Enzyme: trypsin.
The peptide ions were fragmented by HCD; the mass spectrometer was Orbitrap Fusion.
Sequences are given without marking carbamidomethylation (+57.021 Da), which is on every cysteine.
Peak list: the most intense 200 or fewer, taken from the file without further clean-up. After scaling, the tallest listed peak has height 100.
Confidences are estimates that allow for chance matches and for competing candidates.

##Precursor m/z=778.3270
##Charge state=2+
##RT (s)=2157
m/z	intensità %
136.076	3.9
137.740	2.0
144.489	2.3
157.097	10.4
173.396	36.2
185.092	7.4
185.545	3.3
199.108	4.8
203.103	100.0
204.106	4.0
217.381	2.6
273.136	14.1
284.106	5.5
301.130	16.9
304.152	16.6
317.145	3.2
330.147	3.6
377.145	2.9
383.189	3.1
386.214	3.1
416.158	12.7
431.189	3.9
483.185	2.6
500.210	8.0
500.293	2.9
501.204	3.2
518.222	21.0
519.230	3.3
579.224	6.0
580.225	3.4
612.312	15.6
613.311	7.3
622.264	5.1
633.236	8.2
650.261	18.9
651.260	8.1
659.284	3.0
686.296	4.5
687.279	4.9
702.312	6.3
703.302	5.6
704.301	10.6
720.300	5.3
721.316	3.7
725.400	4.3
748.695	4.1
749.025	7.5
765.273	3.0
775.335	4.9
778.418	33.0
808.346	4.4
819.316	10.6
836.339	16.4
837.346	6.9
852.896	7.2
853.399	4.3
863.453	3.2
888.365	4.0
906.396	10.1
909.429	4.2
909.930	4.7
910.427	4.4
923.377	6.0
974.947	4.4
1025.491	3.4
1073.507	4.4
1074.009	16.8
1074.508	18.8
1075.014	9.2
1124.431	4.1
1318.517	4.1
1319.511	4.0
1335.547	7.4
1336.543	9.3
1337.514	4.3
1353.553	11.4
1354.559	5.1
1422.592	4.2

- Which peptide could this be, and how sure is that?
  NWDYAWSNSQTPS
P(correct): 99%
Close rivals: -

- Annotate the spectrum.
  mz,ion
136.076,imm(Y)
185.092,y2-H2O
199.108,int. TP
203.103,y2
204.106,y2 M+1
273.136,a2
284.106,b2-NH3
301.130,b2
304.152,y3
317.145,int. SQT
416.158,b3
431.189,int. NSQT
579.224,b4
580.225,b4 M+1
622.264,a5
633.236,b5-NH3
650.261,b5
651.260,b5 M+1
702.312,y7-H2O
703.302,y7-NH3
808.346,a6
819.316,b6-NH3
836.339,b6
837.346,b6 M+1
906.396,y8
923.377,b7
1335.547,b11-H2O
1336.543,b11-NH3
1353.553,b11
1354.559,b11 M+1

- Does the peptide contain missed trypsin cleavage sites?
  No missed cleavages.

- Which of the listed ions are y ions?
  y2, y3 and y8.

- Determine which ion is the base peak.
  The ion observed at m/z 203.103 is y2. It represents the last 2 residues (PS), charge 1+.